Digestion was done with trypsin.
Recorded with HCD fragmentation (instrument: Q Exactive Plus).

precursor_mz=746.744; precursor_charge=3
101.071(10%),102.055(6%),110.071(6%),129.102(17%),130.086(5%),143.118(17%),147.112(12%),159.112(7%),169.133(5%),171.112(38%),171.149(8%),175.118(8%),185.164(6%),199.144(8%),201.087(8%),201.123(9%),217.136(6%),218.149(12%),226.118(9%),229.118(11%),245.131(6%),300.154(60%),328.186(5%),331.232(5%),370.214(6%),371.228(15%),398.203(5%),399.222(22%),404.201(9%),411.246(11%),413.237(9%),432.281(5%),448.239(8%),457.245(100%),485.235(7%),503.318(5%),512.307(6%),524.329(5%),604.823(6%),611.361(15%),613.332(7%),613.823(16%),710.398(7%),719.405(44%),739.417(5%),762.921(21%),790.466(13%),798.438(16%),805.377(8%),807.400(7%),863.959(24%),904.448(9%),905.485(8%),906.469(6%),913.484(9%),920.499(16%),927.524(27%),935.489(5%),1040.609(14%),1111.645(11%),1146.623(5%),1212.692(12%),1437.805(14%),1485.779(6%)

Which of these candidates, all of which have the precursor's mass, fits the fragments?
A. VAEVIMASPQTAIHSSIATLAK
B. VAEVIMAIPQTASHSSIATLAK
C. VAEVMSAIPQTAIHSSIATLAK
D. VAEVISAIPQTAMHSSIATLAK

Choose A, VAEVIMASPQTAIHSSIATLAK. Matches among the b and y ions: 20 for A, 15 for B, 16 for C and 13 for D.

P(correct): 0.99
Annotation:
y1 +K 147.112
y2 +A 218.149
y3 +L 331.232
y4 +T 432.281
y5 +A 503.318
y8 +SSI 790.466
y9 +H 927.524
y10 +I 1040.609
y11 +A 1111.645
y12 +T 1212.692
y14 +PQ 1437.805
y14^2 719.405
y15^2 +S 762.921
y16^2 +A 798.438
y17^2 +M 863.959
y18^2 +I 920.499
b2 +VA 171.112
b3 +E 300.154
b4 +V 399.222
b5 +I 512.307
y1-H2O 129.102
y1-NH3 130.086
y2-NH3 201.123
y14-H2O^2 710.398
a2 143.118
a4 371.228
internal-AE 201.087
internal-IM-CO 217.136
internal-PQ 226.118
internal-EV 229.118
internal-IM 245.131
internal-PQTA 398.203
internal-AEVI 413.237
Q immonium 101.071
E immonium 102.055
H immonium 110.071